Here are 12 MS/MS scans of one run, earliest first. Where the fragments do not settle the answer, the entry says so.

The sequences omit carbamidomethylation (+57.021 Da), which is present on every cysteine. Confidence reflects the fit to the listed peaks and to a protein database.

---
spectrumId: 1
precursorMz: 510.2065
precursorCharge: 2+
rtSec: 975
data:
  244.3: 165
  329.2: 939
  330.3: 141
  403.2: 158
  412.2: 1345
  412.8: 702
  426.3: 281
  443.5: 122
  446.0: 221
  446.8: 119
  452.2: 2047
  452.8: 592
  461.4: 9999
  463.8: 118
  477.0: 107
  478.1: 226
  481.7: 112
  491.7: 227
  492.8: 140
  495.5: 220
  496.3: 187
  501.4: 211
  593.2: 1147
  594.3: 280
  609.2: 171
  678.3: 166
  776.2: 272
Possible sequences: no confident match

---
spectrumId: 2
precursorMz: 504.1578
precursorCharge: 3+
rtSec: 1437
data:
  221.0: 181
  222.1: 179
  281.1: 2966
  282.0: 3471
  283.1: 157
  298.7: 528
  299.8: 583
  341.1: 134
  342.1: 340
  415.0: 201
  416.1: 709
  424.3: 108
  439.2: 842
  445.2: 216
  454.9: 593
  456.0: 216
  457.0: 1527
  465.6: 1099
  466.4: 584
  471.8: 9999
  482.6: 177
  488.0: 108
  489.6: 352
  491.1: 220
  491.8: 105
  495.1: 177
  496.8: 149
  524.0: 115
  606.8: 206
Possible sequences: unknown

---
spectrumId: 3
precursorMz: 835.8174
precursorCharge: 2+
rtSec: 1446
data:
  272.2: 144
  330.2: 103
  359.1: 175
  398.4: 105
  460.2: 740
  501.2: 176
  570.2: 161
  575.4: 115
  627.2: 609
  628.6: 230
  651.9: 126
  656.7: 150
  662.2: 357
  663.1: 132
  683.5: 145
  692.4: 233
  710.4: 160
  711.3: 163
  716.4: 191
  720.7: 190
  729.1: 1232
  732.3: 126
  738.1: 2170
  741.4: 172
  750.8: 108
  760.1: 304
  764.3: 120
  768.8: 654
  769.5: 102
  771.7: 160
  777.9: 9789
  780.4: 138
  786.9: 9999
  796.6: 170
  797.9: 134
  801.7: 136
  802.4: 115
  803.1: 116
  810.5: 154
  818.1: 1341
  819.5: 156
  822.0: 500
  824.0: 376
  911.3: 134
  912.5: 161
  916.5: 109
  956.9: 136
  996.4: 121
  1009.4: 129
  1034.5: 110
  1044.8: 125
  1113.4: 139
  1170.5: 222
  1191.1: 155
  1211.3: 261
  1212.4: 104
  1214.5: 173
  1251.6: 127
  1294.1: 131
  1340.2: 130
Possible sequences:
  ARLCS(+79.97)SS(+79.97)SSDTSPR, outside chance
  ARLCS(+79.97)S(+79.97)SSSDTSPR, outside chance
  ARLCS(+79.97)SSS(+79.97)SDTSPR, outside chance
  ARLCSS(+79.97)S(+79.97)SSDTSPR, outside chance
The site of the modification is ambiguous.
Peak identities (first sequence): 460.2 is y4 | 662.2 is y6 | 1170.5 is y10 | 1211.3 is b10 | 818.1 is y8-H3PO4 | 570.2 is b5-H3PO4 | 738.1 is b6-NH3 | 911.3 is b8-H3PO4 | 1113.4 is b10-H3PO4 | 786.9 is precursor-H3PO4^2+ | 663.1 is y6 isotope | 1212.4 is b10 isotope

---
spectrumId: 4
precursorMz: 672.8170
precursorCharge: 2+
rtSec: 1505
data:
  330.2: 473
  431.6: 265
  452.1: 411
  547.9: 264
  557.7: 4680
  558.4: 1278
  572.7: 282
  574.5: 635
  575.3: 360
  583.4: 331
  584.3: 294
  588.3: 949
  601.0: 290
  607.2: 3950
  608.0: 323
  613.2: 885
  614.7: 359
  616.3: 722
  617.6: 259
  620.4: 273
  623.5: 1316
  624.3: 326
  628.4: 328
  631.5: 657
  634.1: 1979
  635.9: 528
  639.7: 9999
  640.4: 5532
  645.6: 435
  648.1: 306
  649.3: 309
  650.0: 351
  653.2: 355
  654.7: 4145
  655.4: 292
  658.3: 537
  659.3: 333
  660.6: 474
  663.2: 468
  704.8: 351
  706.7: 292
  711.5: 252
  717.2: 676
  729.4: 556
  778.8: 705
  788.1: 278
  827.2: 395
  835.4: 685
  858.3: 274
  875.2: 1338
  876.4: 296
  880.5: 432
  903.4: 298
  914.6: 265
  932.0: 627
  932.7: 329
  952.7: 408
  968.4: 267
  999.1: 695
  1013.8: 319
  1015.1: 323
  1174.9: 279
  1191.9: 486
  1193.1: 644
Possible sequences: unknown

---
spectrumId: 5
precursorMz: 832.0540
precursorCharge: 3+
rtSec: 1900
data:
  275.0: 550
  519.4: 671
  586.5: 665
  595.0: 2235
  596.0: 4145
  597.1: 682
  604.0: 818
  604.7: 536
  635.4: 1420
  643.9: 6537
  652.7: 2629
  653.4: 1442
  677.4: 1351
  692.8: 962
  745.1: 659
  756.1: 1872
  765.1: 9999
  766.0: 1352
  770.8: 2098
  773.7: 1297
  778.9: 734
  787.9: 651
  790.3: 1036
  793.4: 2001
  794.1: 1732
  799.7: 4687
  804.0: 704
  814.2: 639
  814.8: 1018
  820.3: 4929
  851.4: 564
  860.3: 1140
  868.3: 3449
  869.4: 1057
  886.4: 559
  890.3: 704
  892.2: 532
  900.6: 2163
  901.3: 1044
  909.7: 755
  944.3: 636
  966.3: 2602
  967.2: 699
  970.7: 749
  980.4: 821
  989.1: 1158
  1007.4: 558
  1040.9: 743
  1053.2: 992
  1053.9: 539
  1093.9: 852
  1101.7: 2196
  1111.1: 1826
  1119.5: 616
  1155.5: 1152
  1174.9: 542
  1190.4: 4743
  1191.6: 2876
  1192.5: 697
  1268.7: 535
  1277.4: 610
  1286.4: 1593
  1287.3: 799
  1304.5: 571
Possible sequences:
  IATQS(+79.97)QRTPPGSPSSELSAEDQK, uncertain
  IATQSQRTPPGS(+79.97)PSSELSAEDQK, outside chance
  IATQSQRT(+79.97)PPGSPSSELSAEDQK, outside chance
  IAT(+79.97)QSQRTPPGSPSSELSAEDQK, outside chance
The site of the modification is ambiguous.
Peak identities (first sequence): 275.0 is y2 | 677.4 is y6 | 790.3 is y7 | 1190.4 is y11 | 1277.4 is y12 | 765.1 is y15^2+ | 1040.9 is y19^2+ | 1155.5 is y21^2+ | 770.8 is y21^3+ | 966.3 is b8 | 1304.5 is b12 | 1053.2 is b20^2+ | 868.3 is b8-H3PO4 | 1119.5 is b11-H3PO4 | 604.0 is b12-H3PO4^2+ | 643.9 is b12-H2O^2+ | 804.0 is b16-H3PO4^2+ | 860.3 is b17-H3PO4^2+ | 900.6 is b17-H2O^2+ | 1101.7 is b21-H2O^2+ | 596.0 is y11^2+ or y17^3+ | 652.7 is b12^2+ or b13-H3PO4^2+ | 799.7 is precursor-H3PO4^3+ | 869.4 is b8-H3PO4 isotope | 967.2 is b8 isotope | 1191.6 is y11 isotope

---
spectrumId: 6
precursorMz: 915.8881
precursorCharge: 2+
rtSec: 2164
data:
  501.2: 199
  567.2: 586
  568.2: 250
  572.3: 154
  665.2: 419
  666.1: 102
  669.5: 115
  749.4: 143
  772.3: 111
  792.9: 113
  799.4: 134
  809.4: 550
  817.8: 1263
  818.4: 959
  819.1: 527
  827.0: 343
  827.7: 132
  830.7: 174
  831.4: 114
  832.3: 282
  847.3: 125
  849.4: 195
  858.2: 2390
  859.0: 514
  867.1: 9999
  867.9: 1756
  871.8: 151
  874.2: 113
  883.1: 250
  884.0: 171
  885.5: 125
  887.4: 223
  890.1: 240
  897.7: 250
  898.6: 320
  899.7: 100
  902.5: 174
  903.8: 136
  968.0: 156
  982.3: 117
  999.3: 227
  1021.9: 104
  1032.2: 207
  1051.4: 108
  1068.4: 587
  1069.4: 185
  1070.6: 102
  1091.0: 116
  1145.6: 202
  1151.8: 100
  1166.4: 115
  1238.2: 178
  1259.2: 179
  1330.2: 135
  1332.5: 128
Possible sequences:
  TRNEAGGLSLS(+79.97)PS(+79.97)PER, secure
Peak identities: 665.2 is y5 | 832.3 is y6 | 1032.2 is y8 | 1145.6 is y9 | 999.3 is b10 | 567.2 is y5-H3PO4 | 847.3 is y7-H3PO4 | 1068.4 is b11-H3PO4 | 1332.5 is b13-H3PO4 | 858.2 is a9 | 867.1 is precursor-H3PO4^2+ | 666.1 is y5 isotope | 1069.4 is b11-H3PO4 isotope

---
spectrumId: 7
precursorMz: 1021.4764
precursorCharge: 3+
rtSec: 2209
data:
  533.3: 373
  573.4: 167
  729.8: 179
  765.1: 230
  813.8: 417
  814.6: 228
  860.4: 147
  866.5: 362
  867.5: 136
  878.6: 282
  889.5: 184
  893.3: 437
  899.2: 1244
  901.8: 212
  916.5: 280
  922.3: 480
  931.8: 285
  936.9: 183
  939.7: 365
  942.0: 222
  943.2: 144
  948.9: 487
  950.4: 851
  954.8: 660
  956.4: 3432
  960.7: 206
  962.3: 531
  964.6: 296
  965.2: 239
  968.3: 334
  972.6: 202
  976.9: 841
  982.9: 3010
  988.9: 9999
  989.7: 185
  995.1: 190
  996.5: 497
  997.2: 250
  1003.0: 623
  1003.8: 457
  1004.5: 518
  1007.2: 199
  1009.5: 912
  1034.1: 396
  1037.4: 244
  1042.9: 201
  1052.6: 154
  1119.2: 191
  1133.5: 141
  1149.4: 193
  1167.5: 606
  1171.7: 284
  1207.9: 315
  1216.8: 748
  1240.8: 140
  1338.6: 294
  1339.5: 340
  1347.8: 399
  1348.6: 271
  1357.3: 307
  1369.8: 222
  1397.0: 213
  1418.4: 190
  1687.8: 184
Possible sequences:
  TVS(+79.97)PSTIRDGPSSAPATPTKAPYS(+79.97)PTTSK, uncertain
  TVSPS(+79.97)TIRDGPSSAPATPTKAPYS(+79.97)PTTSK, outside chance
  T(+79.97)VSPSTIRDGPSSAPATPTKAPYS(+79.97)PTTSK, outside chance
  TVS(+79.97)PSTIRDGPSSAPAT(+79.97)PTKAPYSPTTSK, outside chance
The site of the modification is ambiguous.
Peak identities (first sequence): 533.3 is y5 | 813.8 is y15^2+ | 899.2 is y26^3+ | 1037.4 is b9 | 976.9 is y19-NH3^2+ | 964.6 is y20-H3PO4^2+ | 996.5 is b10-H3PO4 | 1338.6 is b14-H3PO4 | 1003.0 is b21-H3PO4^2+ | 1216.8 is b24-H3PO4^2+ | 1009.5 is a9 | 988.9 is precursor-H3PO4^3+

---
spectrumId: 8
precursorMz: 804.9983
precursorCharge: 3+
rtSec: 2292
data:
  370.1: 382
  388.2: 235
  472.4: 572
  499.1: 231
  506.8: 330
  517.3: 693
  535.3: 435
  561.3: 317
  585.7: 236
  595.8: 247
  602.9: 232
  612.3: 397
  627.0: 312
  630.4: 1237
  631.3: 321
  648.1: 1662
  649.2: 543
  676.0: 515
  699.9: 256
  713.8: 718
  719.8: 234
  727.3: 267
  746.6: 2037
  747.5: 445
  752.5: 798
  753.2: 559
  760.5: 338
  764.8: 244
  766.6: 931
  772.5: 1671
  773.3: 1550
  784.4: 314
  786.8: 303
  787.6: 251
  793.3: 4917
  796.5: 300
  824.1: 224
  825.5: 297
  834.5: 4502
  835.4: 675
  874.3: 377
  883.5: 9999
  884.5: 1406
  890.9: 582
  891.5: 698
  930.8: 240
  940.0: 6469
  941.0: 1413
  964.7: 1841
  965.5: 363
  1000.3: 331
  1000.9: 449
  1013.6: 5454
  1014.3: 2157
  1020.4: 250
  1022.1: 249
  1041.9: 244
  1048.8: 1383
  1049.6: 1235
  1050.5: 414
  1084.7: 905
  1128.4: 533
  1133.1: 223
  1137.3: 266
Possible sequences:
  ASSAAFLPS(+79.97)DSEEGEEERPSHT, uncertain
  ASSAAFLPSDS(+79.97)EEGEEERPSHT, outside chance
  ASSAAFLPSDSEEGEEERPS(+79.97)HT, outside chance
The site of the modification is ambiguous.
Peak identities (first sequence): 883.5 is y15^2+ | 940.0 is y16^2+ | 1013.6 is y17^2+ | 1048.8 is y18^2+ | 1084.7 is y19^2+ | 388.2 is b5 | 535.3 is b6 | 648.1 is b7 | 890.9 is y16-H3PO4^2+ | 964.7 is y17-H3PO4^2+ | 370.1 is b5-H2O | 517.3 is b6-H2O | 630.4 is b7-H2O | 834.5 is y15-H3PO4^2+ or y14^2+ | 772.5 is precursor-H3PO4^3+ | 631.3 is b7-H2O isotope | 649.2 is b7 isotope

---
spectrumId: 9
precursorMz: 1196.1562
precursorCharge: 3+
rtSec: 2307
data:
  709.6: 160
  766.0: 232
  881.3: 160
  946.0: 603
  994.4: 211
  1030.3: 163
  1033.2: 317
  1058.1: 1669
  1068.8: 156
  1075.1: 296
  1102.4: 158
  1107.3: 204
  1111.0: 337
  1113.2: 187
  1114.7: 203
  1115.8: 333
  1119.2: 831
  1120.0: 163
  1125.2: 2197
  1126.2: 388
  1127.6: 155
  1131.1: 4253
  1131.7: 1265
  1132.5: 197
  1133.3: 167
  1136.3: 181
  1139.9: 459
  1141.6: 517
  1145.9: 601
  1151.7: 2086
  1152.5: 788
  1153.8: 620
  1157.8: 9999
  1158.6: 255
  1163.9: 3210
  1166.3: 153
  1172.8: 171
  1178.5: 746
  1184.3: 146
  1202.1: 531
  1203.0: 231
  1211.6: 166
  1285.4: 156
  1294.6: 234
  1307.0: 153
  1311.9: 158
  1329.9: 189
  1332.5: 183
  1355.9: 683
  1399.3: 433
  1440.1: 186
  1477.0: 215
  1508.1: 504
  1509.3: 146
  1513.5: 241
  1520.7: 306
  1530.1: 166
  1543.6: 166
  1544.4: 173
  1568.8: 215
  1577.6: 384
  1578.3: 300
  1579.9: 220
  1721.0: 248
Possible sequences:
  AVSTAAAMSSSS(+79.97)SSS(+79.97)PKEETYEEDREFESQAK, outside chance
  AVSTAAAMSSSSS(+79.97)SS(+79.97)PKEETYEEDREFESQAK, outside chance
  AVSTAAAMSSSSSS(+79.97)S(+79.97)PKEETYEEDREFESQAK, outside chance
  AVSTAAAMSSS(+79.97)SSSS(+79.97)PKEETYEEDREFESQAK, outside chance
The site of the modification is ambiguous.
Peak identities (first sequence): 994.4 is y8 | 766.0 is y12^2+ | 1058.1 is y17^2+ | 1141.6 is y18^2+ | 1399.3 is y23^2+ | 1508.1 is y25^2+ | 1131.7 is b12 | 1577.6 is b28^2+ | 1163.9 is precursor-H3PO4^3+

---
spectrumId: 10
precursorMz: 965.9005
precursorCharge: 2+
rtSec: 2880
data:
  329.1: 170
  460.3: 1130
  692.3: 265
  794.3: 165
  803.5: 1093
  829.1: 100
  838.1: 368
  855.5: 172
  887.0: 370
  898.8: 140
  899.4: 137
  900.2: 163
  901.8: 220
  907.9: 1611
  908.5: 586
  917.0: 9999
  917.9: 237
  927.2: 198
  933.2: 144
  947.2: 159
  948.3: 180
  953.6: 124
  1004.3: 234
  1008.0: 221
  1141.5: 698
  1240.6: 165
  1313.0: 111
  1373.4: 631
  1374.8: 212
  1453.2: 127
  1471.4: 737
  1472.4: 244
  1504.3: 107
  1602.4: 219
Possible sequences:
  SAS(+79.97)FFAVHSNPMDMPGR, probable
  S(+79.97)ASFFAVHSNPMDMPGR, outside chance
The site of the modification is ambiguous.
Peak identities (first sequence): 329.1 is y3 | 460.3 is y4 | 1004.3 is y9 | 1141.5 is y10 | 887.0 is y15^2+ | 1471.4 is b13 | 1602.4 is b14 | 838.1 is y15-H3PO4^2+ | 692.3 is b7-H3PO4 | 1373.4 is b13-H3PO4 | 803.5 is y7 or y14^2+ | 917.0 is precursor-H3PO4^2+ | 1472.4 is b13 isotope

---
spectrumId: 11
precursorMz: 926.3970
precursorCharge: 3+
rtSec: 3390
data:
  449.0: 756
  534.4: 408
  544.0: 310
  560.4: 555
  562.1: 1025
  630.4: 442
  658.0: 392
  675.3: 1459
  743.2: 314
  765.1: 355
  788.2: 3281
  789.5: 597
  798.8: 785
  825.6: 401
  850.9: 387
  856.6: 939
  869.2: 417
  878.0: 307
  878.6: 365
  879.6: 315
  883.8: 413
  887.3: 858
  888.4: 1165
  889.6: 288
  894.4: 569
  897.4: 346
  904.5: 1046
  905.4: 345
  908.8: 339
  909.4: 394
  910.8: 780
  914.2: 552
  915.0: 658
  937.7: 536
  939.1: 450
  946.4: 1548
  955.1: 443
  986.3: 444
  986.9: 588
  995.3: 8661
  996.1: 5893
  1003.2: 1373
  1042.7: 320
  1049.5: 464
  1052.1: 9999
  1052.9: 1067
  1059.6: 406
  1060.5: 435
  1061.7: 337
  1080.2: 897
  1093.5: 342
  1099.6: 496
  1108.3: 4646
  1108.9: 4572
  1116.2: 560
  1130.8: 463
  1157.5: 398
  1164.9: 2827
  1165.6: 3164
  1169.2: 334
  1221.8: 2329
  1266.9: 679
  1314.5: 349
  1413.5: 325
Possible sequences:
  DGYLLLLDYDSDEEEEQAHS(+79.97)EVK, favoured
  DGYLLLLDYDS(+79.97)DEEEEQAHSEVK, outside chance
The site of the modification is ambiguous.
Peak identities (first sequence): 798.8 is y13^2+ | 856.6 is y14^2+ | 937.7 is y15^2+ | 995.3 is y16^2+ | 1052.1 is y17^2+ | 1108.3 is y18^2+ | 1164.9 is y19^2+ | 1221.8 is y20^2+ | 449.0 is b4 | 562.1 is b5 | 675.3 is b6 | 788.2 is b7 | 946.4 is y16-H3PO4^2+ | 1003.2 is y17-H3PO4^2+

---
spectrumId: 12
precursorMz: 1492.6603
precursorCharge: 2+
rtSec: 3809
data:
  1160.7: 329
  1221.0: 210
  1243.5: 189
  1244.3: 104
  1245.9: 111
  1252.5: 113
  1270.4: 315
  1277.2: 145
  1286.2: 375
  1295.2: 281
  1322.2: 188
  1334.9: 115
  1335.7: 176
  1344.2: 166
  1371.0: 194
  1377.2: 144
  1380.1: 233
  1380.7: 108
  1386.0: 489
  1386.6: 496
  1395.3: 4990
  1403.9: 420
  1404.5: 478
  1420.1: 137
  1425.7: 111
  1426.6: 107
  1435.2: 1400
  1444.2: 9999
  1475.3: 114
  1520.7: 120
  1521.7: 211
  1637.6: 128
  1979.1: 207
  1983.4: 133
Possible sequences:
  S(+79.97)LMSS(+79.97)PEDLTKDFEELKAEEIDVAK, uncertain
  SLMS(+79.97)S(+79.97)PEDLTKDFEELKAEEIDVAK, outside chance
  S(+79.97)LMSSPEDLT(+79.97)KDFEELKAEEIDVAK, outside chance
  SLMSS(+79.97)PEDLT(+79.97)KDFEELKAEEIDVAK, outside chance
The site of the modification is ambiguous.
Peak identities (first sequence): none

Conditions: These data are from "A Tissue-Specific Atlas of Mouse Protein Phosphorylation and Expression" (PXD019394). This sample is of Mus musculus origin. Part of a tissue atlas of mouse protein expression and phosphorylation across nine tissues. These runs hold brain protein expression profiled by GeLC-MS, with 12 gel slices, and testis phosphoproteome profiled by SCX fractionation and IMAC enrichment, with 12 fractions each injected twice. Peptides were generated by digestion with trypsin. Fragmentation was carried out by CID, with LTQ Orbitrap as the instrument. Fragment m/z values are accurate only to about 0.5.